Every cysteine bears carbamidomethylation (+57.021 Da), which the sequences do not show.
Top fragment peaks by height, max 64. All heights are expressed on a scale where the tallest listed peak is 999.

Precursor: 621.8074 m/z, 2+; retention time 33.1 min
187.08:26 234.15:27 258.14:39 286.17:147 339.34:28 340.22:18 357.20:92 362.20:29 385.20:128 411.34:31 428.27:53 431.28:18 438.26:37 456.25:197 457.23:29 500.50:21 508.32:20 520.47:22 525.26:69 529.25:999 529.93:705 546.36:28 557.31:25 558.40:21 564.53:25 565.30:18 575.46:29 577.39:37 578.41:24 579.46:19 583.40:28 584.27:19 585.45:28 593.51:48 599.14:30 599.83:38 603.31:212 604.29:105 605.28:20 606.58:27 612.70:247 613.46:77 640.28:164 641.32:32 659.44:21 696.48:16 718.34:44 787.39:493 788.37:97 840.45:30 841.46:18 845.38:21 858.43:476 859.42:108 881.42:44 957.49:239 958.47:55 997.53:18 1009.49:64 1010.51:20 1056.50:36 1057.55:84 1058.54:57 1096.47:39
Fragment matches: 234.15 = y2 | 362.20 = y3 | 525.26 = y4 | 640.28 = y5 | 787.39 = y6 | 858.43 = y7 | 957.49 = y8 | 1056.50 = y9 | 529.25 = y9²⁺ | 187.08 = b2 | 286.17 = b3 | 385.20 = b4 | 456.25 = b5 | 603.31 = b6 | 718.34 = b7 | 881.42 = b8 | 1009.49 = b9 | 1096.47 = b10 | 840.45 = y7-H2O | 438.26 = b5-H2O | 585.45 = b6-H2O | 258.14 = a3 | 357.20 = a4 | 428.27 = a5 | 612.70 = prec-H2O²⁺ | 457.23 = b5 iso1 | 604.29 = b6 iso1 | 641.32 = y5 iso1 | 788.37 = y6 iso1 | 859.42 = y7 iso1 | 958.47 = y8 iso1 | 1010.51 = b9 iso1
Match: GEVVAFDYQSK
Confidence: confident
Theoretical neutral mass: 1241.5928 Da
Precursor error: +6.0 ppm
Matched intensity: 73%
Backbone bonds with an ion: 9 of 10
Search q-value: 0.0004
Observed mass: 1241.600 Da

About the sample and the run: Fragmentation: CID; instrument: Orbitrap Fusion ETD. Fragments were measured at unit resolution, so match them within 0.5 m/z. The sample consists of synthetic peptides.